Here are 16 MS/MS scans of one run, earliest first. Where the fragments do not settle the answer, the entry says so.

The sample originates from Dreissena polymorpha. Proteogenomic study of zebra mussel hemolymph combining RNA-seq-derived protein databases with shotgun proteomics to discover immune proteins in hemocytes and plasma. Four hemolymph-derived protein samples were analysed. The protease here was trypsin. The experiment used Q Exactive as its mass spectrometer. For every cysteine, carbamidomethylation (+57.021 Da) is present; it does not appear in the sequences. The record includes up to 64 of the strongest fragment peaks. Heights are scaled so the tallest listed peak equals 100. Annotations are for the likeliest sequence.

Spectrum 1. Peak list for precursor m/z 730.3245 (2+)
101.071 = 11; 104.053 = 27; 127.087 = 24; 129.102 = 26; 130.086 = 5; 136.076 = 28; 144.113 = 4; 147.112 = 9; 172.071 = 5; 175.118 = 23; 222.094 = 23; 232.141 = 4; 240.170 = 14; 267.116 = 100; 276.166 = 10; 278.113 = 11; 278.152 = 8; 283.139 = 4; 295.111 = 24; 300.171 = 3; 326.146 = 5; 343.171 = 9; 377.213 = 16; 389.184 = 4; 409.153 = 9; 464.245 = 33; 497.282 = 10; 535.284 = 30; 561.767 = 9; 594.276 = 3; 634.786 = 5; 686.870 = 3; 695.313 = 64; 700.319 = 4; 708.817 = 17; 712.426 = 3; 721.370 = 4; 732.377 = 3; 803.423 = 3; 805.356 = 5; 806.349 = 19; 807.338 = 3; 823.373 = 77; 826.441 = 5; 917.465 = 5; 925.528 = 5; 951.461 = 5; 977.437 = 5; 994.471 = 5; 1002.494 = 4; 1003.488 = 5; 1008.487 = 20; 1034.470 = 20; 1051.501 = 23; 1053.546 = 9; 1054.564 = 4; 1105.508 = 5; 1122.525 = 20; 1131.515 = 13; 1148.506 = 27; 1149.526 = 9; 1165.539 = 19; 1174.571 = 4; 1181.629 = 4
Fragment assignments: y1 (175.118), y2 (276.166), y3 (377.213), y4 (464.245), y5 (535.284), y6 (695.313), y7 (823.373), y8 (994.471), y9 (1051.501), y10 (1165.539), b2 (295.111), b3 (409.153), y7-18 (805.356), y7-17 (806.349), y8-17 (977.437), y9-17 (1034.470), y10-17 (1148.506), a2 (267.116), int(NG) (172.071), int(YN) (278.113), int(NGK(carb)) (343.171), immonium Q (101.071), immonium M (104.053), immonium Y (136.076)
Peptide call: MYNGK(carb)QCASTTR (highly likely)

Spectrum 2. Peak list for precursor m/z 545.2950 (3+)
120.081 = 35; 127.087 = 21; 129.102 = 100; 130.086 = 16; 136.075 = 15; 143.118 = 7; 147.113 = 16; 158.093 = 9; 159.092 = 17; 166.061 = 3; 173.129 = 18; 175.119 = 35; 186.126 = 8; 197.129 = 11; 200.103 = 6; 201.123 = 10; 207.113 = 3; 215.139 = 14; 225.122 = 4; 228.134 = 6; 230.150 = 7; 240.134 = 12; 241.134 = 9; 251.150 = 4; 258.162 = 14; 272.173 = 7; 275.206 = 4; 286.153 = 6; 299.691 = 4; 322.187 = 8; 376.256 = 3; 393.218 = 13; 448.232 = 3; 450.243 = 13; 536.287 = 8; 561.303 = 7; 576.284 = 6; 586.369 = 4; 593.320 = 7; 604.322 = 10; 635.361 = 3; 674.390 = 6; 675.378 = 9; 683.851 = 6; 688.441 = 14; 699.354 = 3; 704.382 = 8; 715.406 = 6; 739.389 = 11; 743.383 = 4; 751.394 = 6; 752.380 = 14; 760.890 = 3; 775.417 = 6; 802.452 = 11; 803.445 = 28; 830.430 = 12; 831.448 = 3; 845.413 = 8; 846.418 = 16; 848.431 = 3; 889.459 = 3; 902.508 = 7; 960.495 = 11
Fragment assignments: y1 (175.119), y5 (586.369), y6 (715.406), y7 (830.430), b4 (448.232), b5 (576.284), b6 (704.382), b7 (803.445), y1-17 (158.093), y2-17 (286.153), b7-18(2+) (393.218), immonium F (120.081)
Peptide call: RFGSQKVDEALVQR as its M+1 isotope (highly likely)

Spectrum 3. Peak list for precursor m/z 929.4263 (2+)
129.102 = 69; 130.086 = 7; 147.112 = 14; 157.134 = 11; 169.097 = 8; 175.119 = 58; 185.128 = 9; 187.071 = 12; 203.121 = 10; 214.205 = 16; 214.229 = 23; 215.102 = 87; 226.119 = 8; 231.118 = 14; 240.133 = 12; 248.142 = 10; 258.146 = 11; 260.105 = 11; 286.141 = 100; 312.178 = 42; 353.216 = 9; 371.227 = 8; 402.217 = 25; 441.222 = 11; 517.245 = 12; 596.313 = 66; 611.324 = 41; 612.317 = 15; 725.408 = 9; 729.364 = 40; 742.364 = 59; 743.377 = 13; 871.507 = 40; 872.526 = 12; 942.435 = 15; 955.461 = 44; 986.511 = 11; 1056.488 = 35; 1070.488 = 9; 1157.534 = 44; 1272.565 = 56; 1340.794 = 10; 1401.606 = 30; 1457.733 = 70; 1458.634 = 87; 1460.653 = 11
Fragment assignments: y1 (175.119), y2 (312.178), y3 (441.222), y5 (611.324), y6 (742.364), y9 (1056.488), y10 (1157.534), y11 (1272.565), y12 (1401.606), y13 (1458.634), b2 (215.102), b3 (286.141), a3 (258.146), int(AL-28) (157.134), int(AL) (185.128), int(DA) (187.071)
Peptide call: VDALGEDTNAEMGLEHR as its M+1 isotope (almost certain)

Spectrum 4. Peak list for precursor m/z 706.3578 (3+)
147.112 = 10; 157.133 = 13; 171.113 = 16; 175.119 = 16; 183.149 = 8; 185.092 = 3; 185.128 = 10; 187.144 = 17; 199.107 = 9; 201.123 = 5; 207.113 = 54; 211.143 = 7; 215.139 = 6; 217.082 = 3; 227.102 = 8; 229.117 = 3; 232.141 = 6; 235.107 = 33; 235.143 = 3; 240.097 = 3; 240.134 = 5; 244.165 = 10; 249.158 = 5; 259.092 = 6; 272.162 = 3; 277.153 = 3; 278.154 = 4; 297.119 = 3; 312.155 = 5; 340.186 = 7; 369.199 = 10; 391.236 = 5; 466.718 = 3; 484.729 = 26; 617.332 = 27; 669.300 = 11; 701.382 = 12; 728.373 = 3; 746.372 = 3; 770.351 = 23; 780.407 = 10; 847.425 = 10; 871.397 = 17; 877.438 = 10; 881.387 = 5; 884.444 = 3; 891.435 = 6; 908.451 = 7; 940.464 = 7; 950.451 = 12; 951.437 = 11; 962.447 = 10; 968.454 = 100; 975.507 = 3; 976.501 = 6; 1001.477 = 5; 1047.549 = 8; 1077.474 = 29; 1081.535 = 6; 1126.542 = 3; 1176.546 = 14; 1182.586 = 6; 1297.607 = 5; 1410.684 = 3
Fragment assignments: y1 (175.119), y2 (232.141), y3 (369.199), y6 (669.300), y7 (770.351), y8 (871.397), b2 (185.128), b3 (272.162), b9-18 (975.507), b9-17 (976.501), a2 (157.133), a3 (244.165)
Peptide call: LASTKYLDTLHTTGNEHGR as its M+3 isotope (highly likely)

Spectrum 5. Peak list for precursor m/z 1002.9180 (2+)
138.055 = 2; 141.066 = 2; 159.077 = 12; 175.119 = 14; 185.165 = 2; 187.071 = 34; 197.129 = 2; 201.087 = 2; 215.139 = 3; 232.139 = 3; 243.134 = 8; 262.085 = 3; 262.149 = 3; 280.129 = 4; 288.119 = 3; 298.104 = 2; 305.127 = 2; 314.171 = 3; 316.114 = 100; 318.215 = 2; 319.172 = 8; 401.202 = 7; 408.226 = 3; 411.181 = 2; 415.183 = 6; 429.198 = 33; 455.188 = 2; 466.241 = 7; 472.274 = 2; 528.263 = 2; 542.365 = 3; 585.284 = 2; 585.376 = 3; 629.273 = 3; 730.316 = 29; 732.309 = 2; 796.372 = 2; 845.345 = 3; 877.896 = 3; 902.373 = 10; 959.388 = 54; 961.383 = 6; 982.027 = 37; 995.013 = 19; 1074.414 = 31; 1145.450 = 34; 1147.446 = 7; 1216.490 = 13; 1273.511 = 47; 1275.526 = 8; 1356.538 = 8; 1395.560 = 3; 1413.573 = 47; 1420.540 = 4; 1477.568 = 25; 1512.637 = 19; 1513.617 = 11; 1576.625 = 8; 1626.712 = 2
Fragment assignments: y1 (175.119), y2 (262.149), y3 (319.172), y4 (466.241), y5 (629.273), y6 (730.316), y7 (845.345), y8 (902.373), y9 (959.388), y10 (1074.414), y11 (1145.450), y12 (1216.490), y13 (1273.511), y14 (1420.540), y15 (1477.568), y16 (1576.625), b2 (187.071), b3 (316.114), b4 (429.198), b5 (528.263), b6 (585.284), b14 (1275.526), y15-64 (1413.573), y16-64 (1512.637), b3-18 (298.104), a2 (159.077), a3 (288.119), a4 (401.202), int(AE) (201.087), int(EI-28) (215.139), int(EI) (243.134), int(GM(ox)G) (262.085), int(AEI) (314.171)
Peptide call: DAEIVGM(ox)GAADGGDTM(diox)FGSR (highly likely)

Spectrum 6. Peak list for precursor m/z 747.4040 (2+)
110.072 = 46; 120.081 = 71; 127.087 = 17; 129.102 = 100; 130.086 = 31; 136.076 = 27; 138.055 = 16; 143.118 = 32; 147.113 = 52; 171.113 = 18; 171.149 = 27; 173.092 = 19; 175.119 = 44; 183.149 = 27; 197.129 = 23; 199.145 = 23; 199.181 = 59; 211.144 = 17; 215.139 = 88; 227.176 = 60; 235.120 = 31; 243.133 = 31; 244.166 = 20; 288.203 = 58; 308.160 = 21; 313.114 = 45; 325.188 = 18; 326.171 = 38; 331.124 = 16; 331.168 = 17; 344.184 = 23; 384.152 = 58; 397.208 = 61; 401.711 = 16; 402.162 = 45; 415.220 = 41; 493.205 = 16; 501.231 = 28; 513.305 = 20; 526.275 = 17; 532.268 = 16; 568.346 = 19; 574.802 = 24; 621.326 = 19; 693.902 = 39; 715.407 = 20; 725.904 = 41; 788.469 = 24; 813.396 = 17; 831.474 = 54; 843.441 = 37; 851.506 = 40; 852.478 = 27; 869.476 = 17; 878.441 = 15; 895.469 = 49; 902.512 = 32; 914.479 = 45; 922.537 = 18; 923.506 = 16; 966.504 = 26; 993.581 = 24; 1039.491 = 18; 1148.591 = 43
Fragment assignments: y1 (147.113), y5 (513.305), y9 (851.506), y10 (922.537), y11 (993.581), b3 (331.124), b4 (402.162), b5 (501.231), y1-18 (129.102), y1-17 (130.086), b3-18 (313.114), b4-18 (384.152)
Peptide call: (carb)-ADTAVAAPVAAPTPAK (about even)

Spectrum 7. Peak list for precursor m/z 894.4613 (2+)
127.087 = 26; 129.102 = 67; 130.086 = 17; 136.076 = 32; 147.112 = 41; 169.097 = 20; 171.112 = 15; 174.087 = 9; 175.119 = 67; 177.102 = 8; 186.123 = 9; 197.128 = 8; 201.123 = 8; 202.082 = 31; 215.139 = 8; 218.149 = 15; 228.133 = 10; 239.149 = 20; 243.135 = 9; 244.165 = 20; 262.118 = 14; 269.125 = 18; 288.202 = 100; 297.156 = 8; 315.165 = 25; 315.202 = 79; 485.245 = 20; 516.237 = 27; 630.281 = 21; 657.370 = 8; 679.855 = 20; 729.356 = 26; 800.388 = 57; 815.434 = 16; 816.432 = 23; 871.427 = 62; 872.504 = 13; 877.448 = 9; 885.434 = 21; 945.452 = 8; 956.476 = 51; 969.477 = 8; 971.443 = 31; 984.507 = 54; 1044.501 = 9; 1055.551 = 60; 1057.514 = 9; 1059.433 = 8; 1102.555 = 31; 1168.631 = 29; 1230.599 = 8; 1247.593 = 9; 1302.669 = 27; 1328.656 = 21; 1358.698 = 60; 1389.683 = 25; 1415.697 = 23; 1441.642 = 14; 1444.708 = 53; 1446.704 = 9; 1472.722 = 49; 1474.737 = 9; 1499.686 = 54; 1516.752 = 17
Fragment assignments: y1 (147.112), y2 (218.149), y3 (315.202), y11 (1358.698), y11(2+) (679.855), b2 (202.082), b3 (315.165), b8(2+) (485.245), y1-18 (129.102), y1-17 (130.086), y2-17 (201.123), b3-18 (297.156), a2 (174.087), p-17(2+) (885.434)
Peptide call: NSLNPTWRPFCVPAK as its M+1 isotope (almost certain)

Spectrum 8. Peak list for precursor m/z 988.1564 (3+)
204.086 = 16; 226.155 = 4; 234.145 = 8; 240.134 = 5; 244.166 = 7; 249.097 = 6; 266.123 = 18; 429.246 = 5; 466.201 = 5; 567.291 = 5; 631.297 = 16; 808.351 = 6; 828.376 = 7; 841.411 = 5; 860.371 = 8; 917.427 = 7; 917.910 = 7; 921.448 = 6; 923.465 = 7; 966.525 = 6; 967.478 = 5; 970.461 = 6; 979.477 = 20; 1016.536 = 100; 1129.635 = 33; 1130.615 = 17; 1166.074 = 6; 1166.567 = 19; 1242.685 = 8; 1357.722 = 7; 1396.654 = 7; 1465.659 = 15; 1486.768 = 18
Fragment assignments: y9 (1016.536), y10 (1129.635), y11 (1242.685), y12 (1357.722), y13 (1486.768), y21(2+) (1166.074), b3 (240.134), b6 (631.297), b16(2+) (860.371), b6-64 (567.291), y21(2+) isotope (1166.567)
Peptide call: APAMLM(ox)PHESTVGHEDILPSNEIITSR as its M+1 isotope (about even) or APAM(ox)LMPHESTVGHEDILPSNEIITSR as its M+1 isotope (less likely)

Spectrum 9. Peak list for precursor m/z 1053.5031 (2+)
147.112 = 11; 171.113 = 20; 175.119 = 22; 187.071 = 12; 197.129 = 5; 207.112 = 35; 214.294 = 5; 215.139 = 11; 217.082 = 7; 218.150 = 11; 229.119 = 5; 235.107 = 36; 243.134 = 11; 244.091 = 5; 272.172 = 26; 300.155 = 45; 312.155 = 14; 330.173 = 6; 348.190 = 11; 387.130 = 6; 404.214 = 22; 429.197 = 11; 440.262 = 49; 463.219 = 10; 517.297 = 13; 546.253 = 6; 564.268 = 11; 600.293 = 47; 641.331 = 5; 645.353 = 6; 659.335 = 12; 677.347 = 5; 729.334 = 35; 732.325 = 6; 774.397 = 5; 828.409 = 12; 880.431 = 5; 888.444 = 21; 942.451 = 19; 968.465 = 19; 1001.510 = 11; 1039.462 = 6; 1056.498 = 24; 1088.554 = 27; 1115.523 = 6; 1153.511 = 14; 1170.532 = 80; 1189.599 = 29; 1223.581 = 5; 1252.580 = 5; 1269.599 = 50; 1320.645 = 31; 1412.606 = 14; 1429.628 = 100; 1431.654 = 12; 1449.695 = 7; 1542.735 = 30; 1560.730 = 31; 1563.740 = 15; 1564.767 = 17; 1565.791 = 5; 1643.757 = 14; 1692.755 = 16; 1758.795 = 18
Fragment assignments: y1 (147.112), y2 (218.150), y4 (404.214), y5 (517.297), y6 (645.353), y7 (774.397), y8 (888.444), y9 (1001.510), y10 (1088.554), y11 (1189.599), y12 (1320.645), y13 (1449.695), y14 (1563.740), y15 (1692.755), b2 (171.113), b3 (300.155), b16 (1758.795), y13-18 (1431.654), int(GEIE) (429.197)
Peptide call: IGEIENEMTSINEQLGEAK as its M+1 isotope (almost certain)

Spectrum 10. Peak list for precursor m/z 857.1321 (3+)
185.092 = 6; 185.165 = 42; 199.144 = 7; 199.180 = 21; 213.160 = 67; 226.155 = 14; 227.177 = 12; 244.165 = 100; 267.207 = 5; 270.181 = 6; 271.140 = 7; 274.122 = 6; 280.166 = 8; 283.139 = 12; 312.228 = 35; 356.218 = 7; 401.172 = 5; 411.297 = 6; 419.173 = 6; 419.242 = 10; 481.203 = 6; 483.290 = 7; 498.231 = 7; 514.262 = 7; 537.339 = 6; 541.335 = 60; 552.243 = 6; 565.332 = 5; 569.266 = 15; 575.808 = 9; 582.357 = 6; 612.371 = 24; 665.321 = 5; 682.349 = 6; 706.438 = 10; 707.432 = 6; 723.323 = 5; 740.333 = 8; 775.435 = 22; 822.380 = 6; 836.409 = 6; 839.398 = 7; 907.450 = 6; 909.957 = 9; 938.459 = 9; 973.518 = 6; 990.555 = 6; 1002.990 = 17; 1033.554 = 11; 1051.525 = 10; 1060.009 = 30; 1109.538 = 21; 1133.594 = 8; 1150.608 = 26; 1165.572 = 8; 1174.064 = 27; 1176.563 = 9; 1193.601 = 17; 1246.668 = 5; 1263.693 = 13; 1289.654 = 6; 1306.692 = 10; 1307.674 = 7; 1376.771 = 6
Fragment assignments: y2 (244.165), y5 (541.335), y6 (612.371), y7 (775.435), y9 (1033.554), y10 (1193.601), y11 (1306.692), y19(2+) (1051.525), b2 (213.160), b3 (312.228), b4 (411.297), b6 (582.357), b12 (1150.608), b13 (1263.693), b14 (1376.771), y2-18 (226.155), y10-17 (1176.563), y11-17 (1289.654), b6-17 (565.332), b12-17 (1133.594), b13-17 (1246.668), a2 (185.165), int(PS) (185.092), int(VV) (199.144), int(LI-28) (199.180), int(LI) (227.177), int(VGN) (271.140), int(IC) (274.122), int(NPA) (283.139), int(CSK(carb)) (419.173), int(PANTN) (498.231), int(PANTNA) (569.266)
Peptide call: VIVVGNPANTNALICSK(carb)YAPSIPK (highly likely)

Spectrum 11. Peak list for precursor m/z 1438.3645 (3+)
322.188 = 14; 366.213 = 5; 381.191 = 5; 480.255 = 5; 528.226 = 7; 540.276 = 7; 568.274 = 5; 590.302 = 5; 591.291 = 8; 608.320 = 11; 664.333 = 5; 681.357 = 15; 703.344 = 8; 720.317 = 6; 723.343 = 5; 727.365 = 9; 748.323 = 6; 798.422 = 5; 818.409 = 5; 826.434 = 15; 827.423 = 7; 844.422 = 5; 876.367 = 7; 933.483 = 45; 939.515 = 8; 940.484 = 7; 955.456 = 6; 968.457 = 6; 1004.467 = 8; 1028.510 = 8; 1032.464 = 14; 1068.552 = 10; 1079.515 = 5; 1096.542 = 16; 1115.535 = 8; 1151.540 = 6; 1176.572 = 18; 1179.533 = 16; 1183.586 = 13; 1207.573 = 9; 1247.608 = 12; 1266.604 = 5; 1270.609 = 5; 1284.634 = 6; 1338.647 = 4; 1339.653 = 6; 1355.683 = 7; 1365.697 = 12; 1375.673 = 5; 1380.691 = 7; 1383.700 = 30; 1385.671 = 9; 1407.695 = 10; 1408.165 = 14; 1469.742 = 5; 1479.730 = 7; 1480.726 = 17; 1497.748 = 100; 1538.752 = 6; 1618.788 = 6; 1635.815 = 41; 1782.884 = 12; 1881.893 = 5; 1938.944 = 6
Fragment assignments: y3 (366.213), y4 (480.255), y5 (608.320), y6 (723.343), y8 (933.483), y9 (1096.542), y12 (1380.691), y14 (1538.752), y15 (1635.815), y15(2+) (818.409), y16 (1782.884), y18 (1938.944), y20(2+) (1115.535), b3 (322.188), b6 (590.302), b7 (727.365), b8 (826.434), b9 (939.515), b10 (1068.552), b11 (1183.586), b12 (1284.634), b13 (1383.700), b14 (1497.748), b24(2+) (1338.647), y5-17 (591.291), y9-17 (1079.515), y10-17 (1207.573), y15-17 (1618.788), b13-18 (1365.697), b14-18 (1479.730), b14-17 (1480.726), b18-17(2+) (1004.467), a14 (1469.742), int(PPW) (381.191), int(PPWM(ox)) (528.226), int(PGTGVQ) (540.276), int(PLDQN) (568.274), int(PLDQNL) (681.357)
Peptide call: LHAPNGHVLEDTVNPPWM(ox)GYQGVFPGTGVQYPLDQNLPH as its M+2 isotope (highly likely)

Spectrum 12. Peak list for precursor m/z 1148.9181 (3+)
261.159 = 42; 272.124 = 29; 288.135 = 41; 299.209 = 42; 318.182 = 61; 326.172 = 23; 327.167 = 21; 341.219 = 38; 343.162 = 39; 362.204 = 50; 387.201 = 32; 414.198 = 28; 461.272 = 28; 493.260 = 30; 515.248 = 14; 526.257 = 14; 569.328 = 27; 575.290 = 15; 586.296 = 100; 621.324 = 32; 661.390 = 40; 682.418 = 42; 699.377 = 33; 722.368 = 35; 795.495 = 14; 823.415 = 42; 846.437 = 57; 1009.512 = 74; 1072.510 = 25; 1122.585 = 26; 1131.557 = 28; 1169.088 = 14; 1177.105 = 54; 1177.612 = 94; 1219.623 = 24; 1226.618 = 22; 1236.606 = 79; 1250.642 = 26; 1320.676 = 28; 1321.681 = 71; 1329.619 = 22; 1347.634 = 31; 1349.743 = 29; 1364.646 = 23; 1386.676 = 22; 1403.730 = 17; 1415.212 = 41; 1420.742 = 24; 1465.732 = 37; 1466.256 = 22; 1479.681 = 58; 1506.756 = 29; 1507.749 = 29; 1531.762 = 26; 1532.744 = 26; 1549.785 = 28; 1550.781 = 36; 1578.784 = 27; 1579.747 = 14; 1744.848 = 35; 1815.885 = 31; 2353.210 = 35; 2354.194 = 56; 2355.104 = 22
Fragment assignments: y5 (493.260), y7 (621.324), y8 (722.368), y9 (823.415), y12(2+) (575.290), y13 (1236.606), y14 (1364.646), y15 (1479.681), y16 (1578.784), b3 (341.219), b5 (569.328), b6 (682.418), b7 (795.495), b12 (1349.743), y12-18 (1131.557), y14-17 (1347.634), int(PTQ) (327.167), int(VDQ) (343.162), int(QSPT) (414.198)
Peptide call: INILDILKPAEEVESNSVDQSPTQTTGASSTAK as its M+1 isotope (more likely than not) or INILDILKPAEEVESN(deam)SVDQSPTQTTGASSTAK (less likely)

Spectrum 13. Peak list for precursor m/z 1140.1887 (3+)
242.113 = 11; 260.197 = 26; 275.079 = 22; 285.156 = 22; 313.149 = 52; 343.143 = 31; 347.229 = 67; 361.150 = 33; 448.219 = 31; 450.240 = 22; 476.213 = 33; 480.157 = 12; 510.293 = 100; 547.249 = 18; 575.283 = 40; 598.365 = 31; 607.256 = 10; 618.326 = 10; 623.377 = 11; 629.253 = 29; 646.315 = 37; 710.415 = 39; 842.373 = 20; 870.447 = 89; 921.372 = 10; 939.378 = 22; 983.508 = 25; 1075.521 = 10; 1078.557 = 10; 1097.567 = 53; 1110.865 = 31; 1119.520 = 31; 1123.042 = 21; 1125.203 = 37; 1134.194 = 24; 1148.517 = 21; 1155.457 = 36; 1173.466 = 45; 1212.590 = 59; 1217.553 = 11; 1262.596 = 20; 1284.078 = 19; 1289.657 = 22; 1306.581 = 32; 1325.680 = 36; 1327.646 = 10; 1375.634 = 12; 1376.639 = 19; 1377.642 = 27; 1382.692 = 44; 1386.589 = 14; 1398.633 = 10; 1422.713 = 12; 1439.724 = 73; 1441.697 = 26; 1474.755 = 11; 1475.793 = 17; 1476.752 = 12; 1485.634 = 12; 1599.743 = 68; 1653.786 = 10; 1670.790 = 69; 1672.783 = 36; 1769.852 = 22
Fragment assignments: y2 (260.197), y3 (347.229), y4 (510.293), y5 (623.377), y6 (710.415), y7 (870.447), y8 (983.508), y9 (1097.567), y10 (1212.590), y11 (1325.680), y12 (1382.692), y13 (1439.724), y14 (1599.743), y15 (1670.790), y16 (1769.852), y21(2+) (1123.042), b3 (361.150), b5 (607.256), b8 (939.378), b10 (1173.466), b14 (1485.634), y13-17 (1422.713), y15-17 (1653.786), b3-18 (343.143), b8-18 (921.372), b10-18 (1155.457), int(PSG) (242.113), int(CGG) (275.079), int(APSG) (313.149), int(PSGAY) (476.213), int(M(ox)TCA) (480.157), int(PSGAYV) (575.283)
Peptide call: SSWVM(ox)TCAYAPSGAYVACGGLDNICSIYSLK as its M+1 isotope (almost certain)

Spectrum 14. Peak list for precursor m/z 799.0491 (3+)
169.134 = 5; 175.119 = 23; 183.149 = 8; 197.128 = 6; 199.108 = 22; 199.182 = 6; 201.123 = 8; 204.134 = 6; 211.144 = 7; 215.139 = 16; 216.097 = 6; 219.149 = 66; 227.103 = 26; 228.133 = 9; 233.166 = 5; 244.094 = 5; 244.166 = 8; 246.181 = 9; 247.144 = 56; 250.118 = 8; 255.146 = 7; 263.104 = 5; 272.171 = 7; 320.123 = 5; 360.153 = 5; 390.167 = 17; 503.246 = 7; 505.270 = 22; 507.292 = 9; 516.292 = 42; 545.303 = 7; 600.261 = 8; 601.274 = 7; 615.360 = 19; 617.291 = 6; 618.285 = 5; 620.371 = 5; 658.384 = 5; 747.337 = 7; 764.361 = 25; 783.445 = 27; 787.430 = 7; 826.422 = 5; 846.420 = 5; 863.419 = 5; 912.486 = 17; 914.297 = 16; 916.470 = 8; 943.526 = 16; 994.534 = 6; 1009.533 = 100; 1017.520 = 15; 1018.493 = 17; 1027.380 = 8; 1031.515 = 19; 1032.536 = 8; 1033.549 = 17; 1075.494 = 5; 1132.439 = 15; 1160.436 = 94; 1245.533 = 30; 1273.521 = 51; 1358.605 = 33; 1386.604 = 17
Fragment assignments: y2 (246.181), y3(2+) (197.128), y4 (507.292), y5 (620.371), y6 (783.445), y7 (912.486), y8 (1009.533), y8(2+) (505.270), b2 (247.144), b9 (1160.436), b10 (1273.521), b11 (1386.604), a2 (219.149), a9 (1132.439), a11 (1358.605), int(IP-28) (183.149), int(PE-28) (199.108), int(IP) (211.144), int(PE) (227.103), int(LN) (228.133), int(PEY) (390.167), int(IPEY) (503.246), int(PEYLN) (617.291), int(PEYLNF) (764.361)
Peptide call: VFIMDNCEELIPEYLNFVK plus a sodium ion in place of a proton (+21.982 Da), site not determined (highly likely)

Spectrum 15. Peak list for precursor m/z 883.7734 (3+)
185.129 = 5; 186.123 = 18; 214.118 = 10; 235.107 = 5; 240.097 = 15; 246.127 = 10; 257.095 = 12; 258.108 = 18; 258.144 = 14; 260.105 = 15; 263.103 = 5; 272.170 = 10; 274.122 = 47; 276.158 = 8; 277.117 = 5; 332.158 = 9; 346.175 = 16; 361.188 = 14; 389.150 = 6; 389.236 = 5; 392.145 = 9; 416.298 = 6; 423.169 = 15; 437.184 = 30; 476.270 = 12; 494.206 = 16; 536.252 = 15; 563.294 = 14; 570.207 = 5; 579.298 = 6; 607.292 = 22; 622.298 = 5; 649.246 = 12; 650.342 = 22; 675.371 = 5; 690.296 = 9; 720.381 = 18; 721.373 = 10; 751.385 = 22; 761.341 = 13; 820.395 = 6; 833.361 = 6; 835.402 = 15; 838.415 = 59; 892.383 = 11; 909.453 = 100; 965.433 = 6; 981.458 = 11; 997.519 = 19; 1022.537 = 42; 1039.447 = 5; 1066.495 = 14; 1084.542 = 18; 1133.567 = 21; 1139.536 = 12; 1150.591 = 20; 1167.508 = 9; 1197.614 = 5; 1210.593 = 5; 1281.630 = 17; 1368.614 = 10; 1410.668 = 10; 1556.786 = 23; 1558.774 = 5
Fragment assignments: y2 (272.170), y8 (997.519), y9 (1084.542), y10 (1197.614), y13 (1556.786), b2 (214.118), b3 (361.188), y6-17 (720.381), y12-18(2+) (721.373), a2 (186.123)
Peptide call: NVFMAVAMDLPDFLSPYQSIHPR as its M+1 isotope (highly likely)

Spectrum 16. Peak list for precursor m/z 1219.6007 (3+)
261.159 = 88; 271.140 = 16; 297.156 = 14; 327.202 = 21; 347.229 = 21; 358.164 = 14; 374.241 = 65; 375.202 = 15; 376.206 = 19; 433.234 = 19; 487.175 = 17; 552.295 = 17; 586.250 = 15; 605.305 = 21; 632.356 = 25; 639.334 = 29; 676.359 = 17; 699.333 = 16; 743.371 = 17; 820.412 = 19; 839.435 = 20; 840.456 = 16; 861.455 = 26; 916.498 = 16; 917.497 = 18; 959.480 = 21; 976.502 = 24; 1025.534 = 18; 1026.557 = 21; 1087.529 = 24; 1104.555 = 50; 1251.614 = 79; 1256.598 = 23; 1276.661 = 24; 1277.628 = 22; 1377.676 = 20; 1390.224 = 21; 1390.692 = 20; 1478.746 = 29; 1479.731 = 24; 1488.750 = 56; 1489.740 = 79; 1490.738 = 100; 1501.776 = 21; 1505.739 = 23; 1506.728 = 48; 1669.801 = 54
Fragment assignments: y3 (347.229), y6 (632.356), y8 (861.455), y9 (976.502), y10 (1104.555), y11 (1251.614), y13 (1478.746), b2 (261.159), b3 (374.241), b8 (959.480), y10-17 (1087.529), int(PQA) (297.156), int(NLF) (375.202), int(QDQD) (487.175)
Peptide call: LFIVQDQDPQALSMSFDELNLFQDTQGDLVTK as its M+1 isotope (more likely than not) or LFIVQDQDPQ(deam)ALSMSFDELNLFQDTQGDLVTK (less likely)